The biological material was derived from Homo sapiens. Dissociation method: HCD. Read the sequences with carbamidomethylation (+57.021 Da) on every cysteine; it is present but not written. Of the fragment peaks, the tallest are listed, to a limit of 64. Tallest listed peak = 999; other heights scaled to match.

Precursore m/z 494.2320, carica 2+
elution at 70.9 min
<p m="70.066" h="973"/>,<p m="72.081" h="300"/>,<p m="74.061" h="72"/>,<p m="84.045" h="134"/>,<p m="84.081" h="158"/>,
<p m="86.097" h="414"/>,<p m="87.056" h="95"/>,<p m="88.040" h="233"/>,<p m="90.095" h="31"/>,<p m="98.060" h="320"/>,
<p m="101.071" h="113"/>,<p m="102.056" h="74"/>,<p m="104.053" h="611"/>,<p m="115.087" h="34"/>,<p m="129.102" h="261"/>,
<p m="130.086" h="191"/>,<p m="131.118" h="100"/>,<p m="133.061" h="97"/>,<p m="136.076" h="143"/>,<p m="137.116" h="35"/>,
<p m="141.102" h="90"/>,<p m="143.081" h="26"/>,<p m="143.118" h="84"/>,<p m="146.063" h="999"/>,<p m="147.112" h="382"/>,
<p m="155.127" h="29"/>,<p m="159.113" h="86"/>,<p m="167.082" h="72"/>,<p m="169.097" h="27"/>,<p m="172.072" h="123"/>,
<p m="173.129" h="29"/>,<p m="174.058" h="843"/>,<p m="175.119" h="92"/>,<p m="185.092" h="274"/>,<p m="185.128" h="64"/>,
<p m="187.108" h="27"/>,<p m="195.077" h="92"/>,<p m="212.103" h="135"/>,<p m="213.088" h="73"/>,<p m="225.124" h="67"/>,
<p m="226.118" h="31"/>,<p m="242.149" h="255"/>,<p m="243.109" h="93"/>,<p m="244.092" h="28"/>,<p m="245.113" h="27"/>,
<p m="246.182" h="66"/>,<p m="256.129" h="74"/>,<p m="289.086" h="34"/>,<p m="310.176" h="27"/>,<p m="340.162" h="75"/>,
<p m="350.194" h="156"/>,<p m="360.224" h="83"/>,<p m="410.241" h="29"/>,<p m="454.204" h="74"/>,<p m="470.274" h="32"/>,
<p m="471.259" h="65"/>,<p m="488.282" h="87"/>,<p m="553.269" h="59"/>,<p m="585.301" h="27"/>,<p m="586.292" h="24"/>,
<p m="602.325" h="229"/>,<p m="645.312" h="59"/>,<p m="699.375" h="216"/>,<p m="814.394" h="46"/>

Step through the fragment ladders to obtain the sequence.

Precursor record: m/z 494.2320 | charge 2+ | neutral mass 986.449 Da.

y series, read from the C-terminus, beginning at water plus a proton (19.018):
y1 147.112: +128.094 = K
y2 246.182: +99.070 = V
y3 360.224: +114.042 = N
y4 488.282: +128.058 = Q
y5 602.325: +114.043 = N
y6 699.375: +97.050 = P
y7 814.394: +115.019 = D
Last y -> MH+ (whole peptide): 173.06 = M with the terminal +42.01

b series | from N-terminus | start H+ (1.007):
b1 174.058: +173.051 = M with the terminal +42.01
b2 289.086: +115.028 = D

The spectrum is assigned to [Acetyl]-MDPNQNVK, calculated mass 986.449 Da.

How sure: almost certain, 99%
What each peak is: immonium P = 70.066, immonium V = 72.081, immonium Q-NH3 = 84.045, immonium K-NH3 = 84.081, immonium N = 87.056, immonium D = 88.040, immonium Q = 101.071, immonium M = 104.053, y1-H2O = 129.102, y1-NH3 = 130.086, a1 = 146.063, y1 = 147.112, b1 = 174.058, int DP-CO = 185.092, int PN = 212.103, int DP = 213.088, int NQ = 243.109, y2 = 246.182, b2 = 289.086, int PNQ = 340.162, y6²⁺ = 350.194, y3 = 360.224, int PNQN = 454.204, y4-H2O = 470.274, y4-NH3 = 471.259, y4 = 488.282, int PNQNV = 553.269, y5-NH3 = 585.301, y5 = 602.325, y6 = 699.375, y7 = 814.394